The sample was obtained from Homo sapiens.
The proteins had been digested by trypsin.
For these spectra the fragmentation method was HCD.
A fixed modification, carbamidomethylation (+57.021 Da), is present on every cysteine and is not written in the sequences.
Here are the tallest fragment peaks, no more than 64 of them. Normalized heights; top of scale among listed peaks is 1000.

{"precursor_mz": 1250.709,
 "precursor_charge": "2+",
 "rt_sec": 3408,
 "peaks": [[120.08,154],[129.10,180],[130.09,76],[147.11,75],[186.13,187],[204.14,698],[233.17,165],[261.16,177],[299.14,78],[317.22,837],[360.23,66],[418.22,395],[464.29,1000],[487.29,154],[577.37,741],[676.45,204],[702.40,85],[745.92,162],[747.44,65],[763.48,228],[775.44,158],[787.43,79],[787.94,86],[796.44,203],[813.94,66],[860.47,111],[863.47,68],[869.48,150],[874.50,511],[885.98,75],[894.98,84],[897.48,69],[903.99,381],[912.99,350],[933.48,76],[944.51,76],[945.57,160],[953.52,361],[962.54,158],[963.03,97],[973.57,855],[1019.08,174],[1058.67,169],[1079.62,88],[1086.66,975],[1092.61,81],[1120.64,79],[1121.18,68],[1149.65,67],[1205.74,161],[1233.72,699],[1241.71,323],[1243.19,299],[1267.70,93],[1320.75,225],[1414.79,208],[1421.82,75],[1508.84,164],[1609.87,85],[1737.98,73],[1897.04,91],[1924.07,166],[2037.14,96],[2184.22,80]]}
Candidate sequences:
* FNRPFLVVIFSTSTQSVLFLGK | 99%
Intensity explained: 86%
Backbone bonds with an ion: 17 of 21
From protein: Kallistatin (SERPINA4, P29622)
Protein positions: 399-420
Species: Homo sapiens
Neutral mass: 2499.403 Da
Ion assignments:
mz,ion
464.29,y4
1086.66,b9
973.57,b8
317.22,y3
577.37,y5
1233.72,b10
204.14,y2
874.50,b7
418.22,b3
903.99,b16-H2O++
953.52,b17-H2O++
912.99,b16++
1241.71,precursor-H2O++
763.48,y7
1320.75,b11
1414.79,y13
676.45,y6
796.44,b14-H2O++
186.13,y2-H2O
129.10,y1-H2O
261.16,internal FL
1019.08,b18++
1924.07,b17
233.17,internal FL-CO
1508.84,b13
745.92,b13-H2O++
1205.74,a10
962.54,b17++
775.44,b6
120.08,imm(F)
869.48,b15++
860.47,b15-H2O++
2037.14,b18
1267.70,y12
1079.62,y10
702.40,b12-H2O++
1609.87,b14
1092.61,b19++
2184.22,b19
130.09,y1-NH3
1421.82,b12
147.11,y1
360.23,internal FLV
747.44,a6